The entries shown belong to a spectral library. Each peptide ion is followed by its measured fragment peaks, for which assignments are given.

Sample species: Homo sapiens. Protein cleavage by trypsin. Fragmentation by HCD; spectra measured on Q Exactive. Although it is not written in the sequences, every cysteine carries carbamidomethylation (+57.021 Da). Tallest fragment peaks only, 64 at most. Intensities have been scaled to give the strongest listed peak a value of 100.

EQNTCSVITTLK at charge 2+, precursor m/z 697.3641
    101.073 18 [Q immonium]
    102.056 41 [a1]
    110.073 38
    120.082 50
    129.068 74
    129.103 52 [y1-H2O]
    130.088 25 [y1-NH3]
    133.064 14
    136.078 37
    147.079 31
    147.115 61 [y1]
    175.121 21
    188.106 16
    207.117 16
    212.106 25
    216.101 27
    219.154 21
    223.077 14
    235.112 14
    240.101 100 [b2-H2O]
    241.086 24 [b2-NH3]
    244.097 43
    253.098 16
    258.110 47 [b2]
    260.200 29 [y2]
    337.117 19
    354.145 36 [b3-H2O]
    361.254 37 [y3]
    407.166 17
    428.296 64
    437.180 34
    438.169 18
    455.194 55 [b4-H2O]
    462.300 92 [y4]
    477.233 38
    559.812 15 [y10-H2O²⁺]
    560.301 25 [y10-NH3²⁺]
    575.387 62 [y5]
    576.368 20
    577.328 48
    577.840 14
    674.452 29 [y6]
    679.871 23
    688.364 14 [parent-H2O²⁺]
    688.892 52
    689.394 72
    704.382 35
    761.487 93 [y7]
    788.474 38
    801.472 21
    874.485 18
    888.493 38
    901.554 34
    921.519 92 [y8]
    962.467 15
    987.559 16
    1016.583 43
    1017.571 14
    1022.562 58 [y9]
    1119.602 16
    1136.612 82 [y10]
    1137.597 32
    1149.561 24
    1153.636 28
How sure: almost certain

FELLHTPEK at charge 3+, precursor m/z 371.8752
    84.045 4 [E-H2O immonium]
    84.082 19 [K-NH3 immonium]
    86.098 54 [L/I immonium]
    88.041 4
    91.059 11
    102.056 6 [E immonium]
    110.073 19 [H immonium]
    120.082 100 [F immonium]
    129.104 21 [y1-H2O]
    130.067 3 [y2-NH3²⁺]
    130.088 13 [y1-NH3]
    141.103 2
    147.115 21 [y1]
    169.101 2
    169.136 8
    175.121 6
    177.105 3
    179.051 2
    186.127 3
    187.111 9 [y3²⁺]
    197.132 5
    199.112 2
    199.183 5
    201.127 3
    212.921 3
    215.144 7
    219.152 3
    235.111 10
    239.116 3 [int HT]
    243.136 4 [int EL]
    249.127 13 [a2]
    258.148 3 [y2-H2O]
    261.158 2
    268.980 3
    272.174 3
    274.123 3
    277.121 5 [b2]
    285.013 22
    286.011 7
    297.159 5 [y5-H2O²⁺]
    301.191 8
    306.169 6
    314.690 4
    352.204 2
    353.702 2 [y6-H2O²⁺]
    355.074 30
    362.705 3 [y6²⁺]
    419.241 5 [y7²⁺]
    465.760 4
    466.253 2
    474.272 5
    474.759 4 [y8-H2O²⁺]
    479.301 4
    515.333 3
    538.262 2
    546.299 7
    576.317 3
    593.309 5 [y5-H2O]
    594.334 3
    611.318 4 [y5]
    630.365 6
    644.370 2
    645.375 5
    724.396 3 [y6]
How sure: almost certain

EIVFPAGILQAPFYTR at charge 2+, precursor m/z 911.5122
    136.077 13 [Y immonium]
    147.105 11
    170.094 13
    175.121 14 [y1]
    197.131 9
    200.144 9
    214.159 9
    215.141 32 [a2]
    218.099 17
    226.122 18 [int PAG]
    242.152 11 [int AGI]
    243.137 55 [b2]
    246.093 27
    276.172 10 [y2]
    311.213 12
    324.199 13 [b3-H2O]
    339.208 10 [int PAGI]
    342.209 33 [b3]
    359.180 23
    360.178 9
    484.259 10
    485.253 8
    501.285 35
    667.371 17 [y12²⁺]
    683.359 27 [y5]
    729.380 22
    731.375 11
    754.400 23 [y6]
    755.389 9
    770.376 9
    786.402 66
    858.538 15
    859.544 16
    882.460 20 [y7]
    901.435 18
    994.480 8
    995.537 34 [y8]
    1002.489 17
    1003.500 25
    1004.489 18
    1073.538 19
    1074.523 25
    1075.509 18
    1108.618 9 [y9]
    1109.562 8
    1127.570 10
    1129.587 8
    1144.573 21
    1145.566 26
    1146.549 21
    1147.536 11
    1161.509 8
    1162.533 12
    1163.516 12
    1165.648 24 [y10]
    1166.622 14
    1236.697 15 [b12]
    1243.626 11
    1244.637 16
    1245.625 15
    1275.601 9
    1276.586 14
    1333.722 100 [y12]
    1480.783 14 [y13]
How sure: almost certain

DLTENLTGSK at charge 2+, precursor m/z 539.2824
    84.046 6 [E-H2O immonium]
    84.082 8 [K-NH3 immonium]
    86.098 63 [L/I immonium]
    88.040 8 [a1]
    101.072 10
    102.056 5 [E immonium]
    104.054 3
    110.073 7
    120.082 8
    129.067 6
    129.103 13 [y1-H2O]
    130.088 4 [y1-NH3]
    136.078 6
    141.104 4
    147.114 10 [y1]
    156.104 3
    157.135 5
    171.080 3
    171.116 6
    175.122 6
    183.116 7
    185.095 3
    185.131 3
    198.090 13
    201.126 100 [a2]
    201.169 3
    203.107 6
    213.091 3
    216.100 8
    218.153 4
    228.137 3 [int NL]
    229.122 22 [b2]
    231.103 6
    234.148 4 [y2]
    237.126 11
    265.123 5
    291.170 9 [y3]
    312.166 4
    330.170 4 [b3]
    345.146 3 [int TEN]
    382.706 3
    392.219 16 [y4]
    416.225 4
    425.232 3
    505.315 6
    530.275 6 [parent-H2O²⁺]
    602.321 5 [y6-NH3]
    619.348 22 [y6]
    620.344 6
    667.337 4
    691.356 5
    730.377 4 [y7-H2O]
    743.429 5
    746.376 4
    747.374 7
    748.390 26 [y7]
    764.404 4
    814.467 6
    831.422 3 [y8-H2O]
    832.403 3
    849.442 39 [y8]
    850.432 12
    861.465 3
    966.465 3
How sure: almost certain